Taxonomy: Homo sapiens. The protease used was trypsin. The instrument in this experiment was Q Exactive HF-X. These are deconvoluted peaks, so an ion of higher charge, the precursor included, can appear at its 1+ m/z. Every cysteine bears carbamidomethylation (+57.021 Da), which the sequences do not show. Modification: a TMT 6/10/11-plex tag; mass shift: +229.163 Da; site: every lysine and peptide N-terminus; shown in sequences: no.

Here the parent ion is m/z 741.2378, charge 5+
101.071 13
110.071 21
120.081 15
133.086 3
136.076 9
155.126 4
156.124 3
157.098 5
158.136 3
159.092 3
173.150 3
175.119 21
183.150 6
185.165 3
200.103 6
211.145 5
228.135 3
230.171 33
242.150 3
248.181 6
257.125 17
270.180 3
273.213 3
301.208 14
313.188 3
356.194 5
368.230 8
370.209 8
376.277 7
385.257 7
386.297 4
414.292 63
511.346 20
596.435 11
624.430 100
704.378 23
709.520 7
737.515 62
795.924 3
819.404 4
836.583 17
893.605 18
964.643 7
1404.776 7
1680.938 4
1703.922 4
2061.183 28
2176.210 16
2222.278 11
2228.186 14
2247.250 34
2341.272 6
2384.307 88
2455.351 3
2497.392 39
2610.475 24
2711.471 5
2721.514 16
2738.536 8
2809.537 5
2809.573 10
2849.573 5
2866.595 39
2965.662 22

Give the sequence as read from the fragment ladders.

Precursor m/z = 741.2378, charge = 5+, neutral mass = 3701.153 Da.

Start at 19.018 (water plus a proton) and follow the y series from the C-terminus:
y1 175.119: +156.101 = R
y3 385.257: +210.138 = possibly L/I + P
y? 704.378: +319.121 = a gap that this step does not resolve
y? 819.404: +115.026 = D
y? 1404.776: +585.372 = a gap that this step does not resolve
y? 1703.922: +299.146 = possibly L/I + W
y? 2061.183: +357.261 = K(+229.16)
y? 2176.210: +115.027 = D
y? 2247.250: +71.040 = A
y? 2384.307: +137.057 = H
y? 2497.392: +113.085 = L/I
y? 2610.475: +113.083 = L/I
y? 2738.536: +128.061 = Q
y? 2809.573: +71.037 = A
y? 2866.595: +57.022 = G
y? 2965.662: +99.067 = V
End of the y ladder to MH+: 736.50 = a gap that this step does not resolve

Take a proton (1.007) as the start and read the b series from the N-terminus:
b1 301.208: +300.201 = A with the terminal +229.16
b2 414.292: +113.084 = L/I
b3 511.346: +97.054 = P
b4 624.430: +113.084 = L/I
b5 737.515: +113.085 = L/I
b6 836.583: +99.068 = V
b7 893.605: +57.022 = G
b8 964.643: +71.038 = A

From these steps alone: ALPLLVGAQLLHADK[gap 299.146][gap 585.372]D[gap 319.121][gap 210.138]R. I and L are not distinguished.

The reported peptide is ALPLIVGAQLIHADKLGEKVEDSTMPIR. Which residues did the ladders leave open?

- LGE: calculated 299.148, observed 299.146
- K(+229.16)VE: calculated 585.369, observed 585.372
- STM: calculated 319.120, observed 319.121
- PI: calculated 210.137, observed 210.138
Total: 3701.152 Da calculated, 3701.153 Da from the precursor.

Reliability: 99%
Interpreted peaks: imm. Q (101.071), imm. H (110.071), VG internal (157.098), y1 (175.119), LP-CO internal (183.150), AQ internal (200.103), LP internal (211.145), VGA internal (228.135), tag ion (230.171), QL internal (242.150), GAQ internal (257.125), IVG internal (270.180), a1 (273.213), b1 (301.208), AQL internal (313.188), VGAQ internal (356.194), y3-NH3 (368.230), GAQL internal (370.209), y3 (385.257), a2 (386.297), b2 (414.292), b3 (511.346), a4 (596.435), b4 (624.430), y6 (704.378), a5 (709.520), b5 (737.515), y12^2 (795.924), y7 (819.404), b6 (836.583), b7 (893.605), b8 (964.643), y10 (1404.776), y13 (1703.922), y14 (2061.183), y15 (2176.210), y16 (2247.250), y17 (2384.307), y18 (2497.392), y19 (2610.475), y20-NH3 (2721.514), y20 (2738.536), y21 (2809.573), y22-NH3 (2849.573), y22 (2866.595), y23 (2965.662)